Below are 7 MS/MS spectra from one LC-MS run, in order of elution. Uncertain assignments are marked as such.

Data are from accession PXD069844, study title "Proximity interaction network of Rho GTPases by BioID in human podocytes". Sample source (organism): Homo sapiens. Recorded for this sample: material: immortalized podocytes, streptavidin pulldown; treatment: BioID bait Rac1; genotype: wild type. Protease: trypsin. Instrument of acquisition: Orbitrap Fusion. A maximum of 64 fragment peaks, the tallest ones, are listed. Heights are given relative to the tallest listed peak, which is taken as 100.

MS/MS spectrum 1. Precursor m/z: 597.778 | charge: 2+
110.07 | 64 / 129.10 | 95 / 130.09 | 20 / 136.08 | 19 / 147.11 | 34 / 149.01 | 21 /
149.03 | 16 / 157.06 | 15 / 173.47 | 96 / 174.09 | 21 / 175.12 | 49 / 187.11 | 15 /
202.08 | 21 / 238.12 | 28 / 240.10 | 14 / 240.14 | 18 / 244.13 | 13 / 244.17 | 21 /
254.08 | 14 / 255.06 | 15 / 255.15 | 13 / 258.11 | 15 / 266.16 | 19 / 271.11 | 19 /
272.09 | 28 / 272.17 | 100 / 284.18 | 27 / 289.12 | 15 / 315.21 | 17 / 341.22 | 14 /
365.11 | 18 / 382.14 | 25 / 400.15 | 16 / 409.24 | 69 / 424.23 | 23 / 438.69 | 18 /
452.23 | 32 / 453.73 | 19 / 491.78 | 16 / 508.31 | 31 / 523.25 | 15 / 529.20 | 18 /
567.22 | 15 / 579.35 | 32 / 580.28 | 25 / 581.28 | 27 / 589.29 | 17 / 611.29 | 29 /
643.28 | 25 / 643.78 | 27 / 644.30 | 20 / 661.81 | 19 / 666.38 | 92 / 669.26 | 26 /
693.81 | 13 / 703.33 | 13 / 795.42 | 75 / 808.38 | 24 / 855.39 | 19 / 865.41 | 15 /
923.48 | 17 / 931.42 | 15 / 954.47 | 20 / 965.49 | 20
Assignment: (fo)-NEQESAVHPR (strong)
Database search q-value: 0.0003 | Measured neutral mass: 1193.541 Da
Identified fragments:
mz,ion
110.07,imm. H
175.12,y1
254.08,b2-H2O
255.06,b2-NH3
255.15,y2-NH3
272.09,b2
272.17,y2
382.14,b3-H2O
400.15,b3
409.24,y3
453.73,y8-NH3++
508.31,y4
529.20,b4
579.35,y5
666.38,y6
669.26,b6-H2O
795.42,y7
923.48,y8

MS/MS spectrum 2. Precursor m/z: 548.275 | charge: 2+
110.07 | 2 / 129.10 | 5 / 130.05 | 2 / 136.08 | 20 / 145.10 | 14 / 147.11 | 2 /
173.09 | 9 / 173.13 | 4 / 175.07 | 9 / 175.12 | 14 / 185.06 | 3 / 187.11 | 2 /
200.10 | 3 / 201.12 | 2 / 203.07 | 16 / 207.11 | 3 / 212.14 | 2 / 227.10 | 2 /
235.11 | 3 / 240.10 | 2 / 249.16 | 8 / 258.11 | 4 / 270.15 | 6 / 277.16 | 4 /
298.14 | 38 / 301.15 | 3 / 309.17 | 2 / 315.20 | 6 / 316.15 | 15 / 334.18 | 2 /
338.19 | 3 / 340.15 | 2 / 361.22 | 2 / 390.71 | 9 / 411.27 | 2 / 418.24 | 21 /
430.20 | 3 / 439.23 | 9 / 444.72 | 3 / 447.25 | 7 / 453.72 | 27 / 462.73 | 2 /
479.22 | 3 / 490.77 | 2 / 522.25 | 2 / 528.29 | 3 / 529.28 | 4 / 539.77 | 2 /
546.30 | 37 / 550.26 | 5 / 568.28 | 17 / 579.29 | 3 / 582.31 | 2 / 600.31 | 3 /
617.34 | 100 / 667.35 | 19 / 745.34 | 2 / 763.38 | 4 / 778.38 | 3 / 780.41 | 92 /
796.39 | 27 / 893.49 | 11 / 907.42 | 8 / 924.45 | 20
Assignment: DSLYAQGK(cm)R (moderate)
Measured neutral mass: 1094.535 Da
Identified fragments:
mz,ion
136.08,imm. Y
173.13,internal-SL-CO
175.07,a2
175.12,y1
185.06,b2-H2O
200.10,internal-AQ
201.12,internal-SL
203.07,b2
207.11,internal-YA-CO
235.11,internal-YA
249.16,internal-LY-CO
277.16,internal-LY
298.14,b3-H2O
309.17,y5++
316.15,b3
361.22,y2
390.71,y6++
418.24,y3
447.25,y7++
479.22,b4
490.77,y8++
528.29,y4-H2O
529.28,y4-NH3
539.77,precursor-NH3++
546.30,y4
600.31,y5-NH3
617.34,y5
763.38,y6-NH3
780.41,y6
893.49,y7

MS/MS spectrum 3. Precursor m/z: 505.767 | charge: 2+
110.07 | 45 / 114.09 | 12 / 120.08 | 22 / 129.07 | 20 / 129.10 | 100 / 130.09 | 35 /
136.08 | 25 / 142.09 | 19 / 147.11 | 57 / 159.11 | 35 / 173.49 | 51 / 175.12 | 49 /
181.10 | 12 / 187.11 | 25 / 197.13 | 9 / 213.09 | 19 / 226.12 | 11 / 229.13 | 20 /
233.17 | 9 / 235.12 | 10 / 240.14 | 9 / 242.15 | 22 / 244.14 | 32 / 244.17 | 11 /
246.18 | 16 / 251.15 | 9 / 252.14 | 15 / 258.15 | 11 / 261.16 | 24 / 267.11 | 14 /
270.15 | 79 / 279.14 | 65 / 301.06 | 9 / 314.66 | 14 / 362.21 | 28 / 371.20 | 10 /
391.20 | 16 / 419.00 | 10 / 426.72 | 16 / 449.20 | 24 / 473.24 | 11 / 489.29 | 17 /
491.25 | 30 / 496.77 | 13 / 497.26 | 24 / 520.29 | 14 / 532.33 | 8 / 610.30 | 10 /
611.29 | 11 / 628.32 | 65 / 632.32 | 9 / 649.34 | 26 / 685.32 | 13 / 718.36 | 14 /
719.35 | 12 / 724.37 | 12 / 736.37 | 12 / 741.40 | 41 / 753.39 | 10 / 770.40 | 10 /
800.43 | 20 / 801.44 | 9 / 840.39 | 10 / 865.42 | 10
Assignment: (fo)-LQLHESQK (strong)
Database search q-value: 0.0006 | Measured neutral mass: 1009.519 Da
Identified fragments:
mz,ion
110.07,imm. H
114.09,a1
129.10,y1-H2O
130.09,y1-NH3
142.09,b1
147.11,y1
242.15,a2
251.15,internal-LH
252.14,b2-H2O
258.15,y2-NH3
267.11,internal-HE
270.15,b2
314.66,y5++
362.21,y3
371.20,y6++
426.72,y7-NH3++
473.24,y4-H2O
491.25,y4
496.77,precursor-H2O++
497.26,precursor-NH3++
520.29,b4
610.30,y5-H2O
611.29,y5-NH3
628.32,y5
632.32,b5-NH3
649.34,b5
718.36,b6-H2O
719.35,b6-NH3
724.37,y6-NH3
736.37,b6
741.40,y6

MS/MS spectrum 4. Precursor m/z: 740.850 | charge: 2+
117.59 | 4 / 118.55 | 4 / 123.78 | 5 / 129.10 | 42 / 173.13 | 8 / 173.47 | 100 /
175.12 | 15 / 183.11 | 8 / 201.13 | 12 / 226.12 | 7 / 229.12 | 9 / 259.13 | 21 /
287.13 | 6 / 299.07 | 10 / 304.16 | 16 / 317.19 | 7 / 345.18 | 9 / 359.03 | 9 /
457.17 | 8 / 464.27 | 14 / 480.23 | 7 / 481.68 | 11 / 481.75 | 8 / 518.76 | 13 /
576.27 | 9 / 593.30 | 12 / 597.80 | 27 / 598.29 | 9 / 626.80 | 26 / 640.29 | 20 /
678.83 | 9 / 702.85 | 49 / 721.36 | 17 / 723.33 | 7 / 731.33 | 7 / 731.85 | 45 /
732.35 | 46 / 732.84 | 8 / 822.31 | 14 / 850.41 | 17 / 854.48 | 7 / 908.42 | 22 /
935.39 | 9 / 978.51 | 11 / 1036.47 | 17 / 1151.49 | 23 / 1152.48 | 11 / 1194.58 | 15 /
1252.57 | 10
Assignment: EVTDK(cm)EQEFAAR (moderate)
Measured neutral mass: 1479.685 Da
Identified fragments:
mz,ion
175.12,y1
201.13,a2
229.12,b2
317.19,y3
464.27,y4
518.76,y8++
576.27,y9++
593.30,y5
626.80,y10++
721.36,y6
731.85,precursor-H2O++
732.35,precursor-NH3++
850.41,y7
1252.57,y10

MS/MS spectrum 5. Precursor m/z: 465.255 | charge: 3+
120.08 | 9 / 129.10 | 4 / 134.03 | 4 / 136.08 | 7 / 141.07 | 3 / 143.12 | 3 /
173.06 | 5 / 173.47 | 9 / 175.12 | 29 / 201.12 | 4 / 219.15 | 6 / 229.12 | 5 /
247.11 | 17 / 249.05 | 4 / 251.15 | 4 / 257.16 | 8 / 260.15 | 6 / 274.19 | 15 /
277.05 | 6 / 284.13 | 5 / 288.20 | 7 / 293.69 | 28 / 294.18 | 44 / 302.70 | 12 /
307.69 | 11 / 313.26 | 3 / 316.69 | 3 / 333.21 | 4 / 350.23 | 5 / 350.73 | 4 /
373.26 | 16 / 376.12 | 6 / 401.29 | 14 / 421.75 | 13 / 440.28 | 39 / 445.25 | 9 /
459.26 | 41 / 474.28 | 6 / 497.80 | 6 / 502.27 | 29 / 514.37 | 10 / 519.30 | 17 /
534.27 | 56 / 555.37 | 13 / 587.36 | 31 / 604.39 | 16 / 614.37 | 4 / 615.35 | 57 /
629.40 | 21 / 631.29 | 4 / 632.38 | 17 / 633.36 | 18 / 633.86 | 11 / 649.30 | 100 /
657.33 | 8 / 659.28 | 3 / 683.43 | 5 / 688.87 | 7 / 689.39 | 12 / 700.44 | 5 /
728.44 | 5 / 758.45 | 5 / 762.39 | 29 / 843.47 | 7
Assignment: QYK(me3)GIIDC(cm)VVR (strong)
Measured neutral mass: 1392.743 Da
Identified fragments:
mz,ion
136.08,imm. Y
175.12,y1
201.12,internal-ID-CO
229.12,internal-ID
249.05,internal-DC(cm)-CO
251.15,b4-H2O++
257.16,y2-NH3
260.15,b4++
274.19,y2
277.05,internal-DC(cm)
307.69,b5-H2O++
316.69,b5++
373.26,y3
376.12,internal-DC(cm)V
421.75,b7-H2O++
445.25,b3-NH3
459.26,precursor-H2O+++
502.27,b4-NH3
519.30,b4
534.27,y4
604.39,a5
614.37,b5-H2O
615.35,b5-NH3
631.29,y5-H2O
632.38,b5
649.30,y5
728.44,b6-NH3
762.39,y6
843.47,b7-NH3

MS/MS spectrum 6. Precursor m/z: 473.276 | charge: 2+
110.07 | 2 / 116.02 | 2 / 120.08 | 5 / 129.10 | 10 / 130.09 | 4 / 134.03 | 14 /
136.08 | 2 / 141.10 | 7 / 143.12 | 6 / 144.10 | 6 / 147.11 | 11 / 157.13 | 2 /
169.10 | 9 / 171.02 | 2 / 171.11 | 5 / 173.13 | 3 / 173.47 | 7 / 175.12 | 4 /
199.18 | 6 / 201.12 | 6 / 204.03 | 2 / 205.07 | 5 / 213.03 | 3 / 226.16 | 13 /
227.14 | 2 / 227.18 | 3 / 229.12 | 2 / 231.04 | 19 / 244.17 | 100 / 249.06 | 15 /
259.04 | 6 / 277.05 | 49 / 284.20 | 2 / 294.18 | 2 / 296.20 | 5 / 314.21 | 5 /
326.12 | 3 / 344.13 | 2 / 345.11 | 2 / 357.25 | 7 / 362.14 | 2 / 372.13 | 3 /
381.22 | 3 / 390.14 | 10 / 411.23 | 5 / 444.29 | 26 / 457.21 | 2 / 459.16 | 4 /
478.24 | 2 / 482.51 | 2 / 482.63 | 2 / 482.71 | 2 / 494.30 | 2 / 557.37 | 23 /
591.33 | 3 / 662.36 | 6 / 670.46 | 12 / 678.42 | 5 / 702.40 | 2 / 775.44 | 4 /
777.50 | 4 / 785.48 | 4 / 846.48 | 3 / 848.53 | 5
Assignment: VALALC(cm)LGK (strong)
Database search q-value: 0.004 | Measured neutral mass: 944.537 Da
Identified fragments:
mz,ion
129.10,y1-H2O
130.09,y1-NH3
143.12,a2
147.11,y1
171.11,b2
284.20,b3
478.24,y4
591.33,y5
662.36,y6
775.44,y7
846.48,y8

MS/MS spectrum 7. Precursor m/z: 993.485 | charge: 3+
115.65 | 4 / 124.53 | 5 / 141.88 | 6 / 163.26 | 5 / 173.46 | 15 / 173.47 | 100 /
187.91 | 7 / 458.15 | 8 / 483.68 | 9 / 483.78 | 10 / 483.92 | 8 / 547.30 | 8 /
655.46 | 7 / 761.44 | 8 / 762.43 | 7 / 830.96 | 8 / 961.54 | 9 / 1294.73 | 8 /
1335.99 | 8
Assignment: IVEC(cm)QGLPIVNGQC(cm)DPYATVTLAGPFR via the M+1 peak (weak); or IVEC(cm)QGLPIVN(deam)GQC(cm)DPYATVTLAGPFR (very weak)
The 1 Da shift has two readings: isotope or deamidation.
Measured neutral mass: 2977.433 Da (M+1 peak)
Identified fragments, taking the likeliest candidate:
mz,ion
547.30,y5
761.44,y7
961.54,y9